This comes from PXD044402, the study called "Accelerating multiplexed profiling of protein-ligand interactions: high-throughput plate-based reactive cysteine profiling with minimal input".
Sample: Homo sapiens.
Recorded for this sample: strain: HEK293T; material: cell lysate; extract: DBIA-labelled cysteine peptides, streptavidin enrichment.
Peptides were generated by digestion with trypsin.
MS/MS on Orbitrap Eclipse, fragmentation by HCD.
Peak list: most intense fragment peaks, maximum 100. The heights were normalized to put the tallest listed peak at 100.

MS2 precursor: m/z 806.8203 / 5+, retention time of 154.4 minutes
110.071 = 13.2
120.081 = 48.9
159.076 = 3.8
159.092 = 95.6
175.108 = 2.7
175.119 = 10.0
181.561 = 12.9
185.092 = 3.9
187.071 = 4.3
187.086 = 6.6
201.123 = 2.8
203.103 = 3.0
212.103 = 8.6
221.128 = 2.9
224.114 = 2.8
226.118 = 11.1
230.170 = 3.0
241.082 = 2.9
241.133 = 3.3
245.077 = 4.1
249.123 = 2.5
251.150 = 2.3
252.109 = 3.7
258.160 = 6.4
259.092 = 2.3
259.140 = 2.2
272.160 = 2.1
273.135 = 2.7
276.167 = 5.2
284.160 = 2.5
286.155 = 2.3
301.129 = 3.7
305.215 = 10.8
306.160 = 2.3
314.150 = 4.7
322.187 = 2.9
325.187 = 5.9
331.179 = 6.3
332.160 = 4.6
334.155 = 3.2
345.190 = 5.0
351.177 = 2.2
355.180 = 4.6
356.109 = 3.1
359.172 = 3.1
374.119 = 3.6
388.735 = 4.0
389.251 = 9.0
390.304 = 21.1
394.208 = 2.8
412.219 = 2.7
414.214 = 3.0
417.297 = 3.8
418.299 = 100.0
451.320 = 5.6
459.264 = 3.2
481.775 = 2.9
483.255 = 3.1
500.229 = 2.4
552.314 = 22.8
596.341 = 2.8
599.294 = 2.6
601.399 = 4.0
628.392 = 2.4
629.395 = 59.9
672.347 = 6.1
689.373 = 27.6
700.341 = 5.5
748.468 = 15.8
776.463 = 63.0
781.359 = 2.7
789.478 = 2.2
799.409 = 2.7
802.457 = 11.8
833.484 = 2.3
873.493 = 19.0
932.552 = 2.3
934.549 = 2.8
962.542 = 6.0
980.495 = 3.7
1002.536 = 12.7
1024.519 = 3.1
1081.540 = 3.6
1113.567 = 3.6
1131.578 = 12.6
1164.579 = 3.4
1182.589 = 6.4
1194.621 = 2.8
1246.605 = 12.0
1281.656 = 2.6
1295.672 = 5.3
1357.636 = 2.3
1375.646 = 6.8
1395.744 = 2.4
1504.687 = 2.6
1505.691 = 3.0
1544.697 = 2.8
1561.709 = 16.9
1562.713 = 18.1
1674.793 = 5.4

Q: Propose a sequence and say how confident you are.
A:
* (+304.21)-IPNFWVTTFVNHPQVSALLGEEDEEALHYLTR, probability 0.99

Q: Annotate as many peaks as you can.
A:
110.07  imm H
120.08  imm F
159.08  internal SA
159.09  imm W
175.11  internal TT-CO
175.12  y1
185.09  internal TT-H2O
187.07  internal GE
201.12  internal VT
203.10  internal TT
212.10  internal PN
221.13  internal TF-CO
224.11  internal NH-CO
226.12  internal PQ
241.08  internal EE-H2O
245.08  internal ED
249.12  internal TF
251.15  internal LH
252.11  internal NH
258.16  internal WV-CO
259.09  internal EE
259.14  y2-NH3
272.16  internal SAL
273.14  internal HY-CO
276.17  y2
286.16  internal WV
301.13  internal HY
305.22  intact tag
306.16  internal FW-CO
322.19  internal ALH
325.19  internal PQV
334.16  internal FW
345.19  y5 2+
351.18  internal VNH
356.11  internal EED-H2O
359.17  internal PNF
374.12  internal EED
389.25  y3
390.30  a1
412.22  internal PQVS
414.21  internal LHY
418.30  b1
483.26  internal PQVSA
552.31  y4
596.34  internal PQVSAL
601.40  a3
629.40  b3
672.35  y5-NH3
689.37  y5
748.47  a4
776.46  b4
781.36  y13 2+
802.46  y6
873.49  y7
934.55  a5
962.54  b5
1002.54  y8
1113.57  y9-H2O
1131.58  y9
1246.61  y10
1357.64  y11-H2O
1375.65  y11
1504.69  y12
1505.69  y12 isotope
1544.70  y13-NH3
1561.71  y13
1562.71  y13 isotope
1674.79  y14

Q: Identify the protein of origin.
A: Protein SET (SET, Q01105), residues 91 to 122.

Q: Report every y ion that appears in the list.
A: y1, y2, y3, y4, y5, y6, y7, y8, y9, y10, y11, y12, y13 and y14.

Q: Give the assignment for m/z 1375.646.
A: The peak at m/z 1375.646 belongs to y11, i.e. the last 11 residues (EDEEALHYLTR), charge 1+.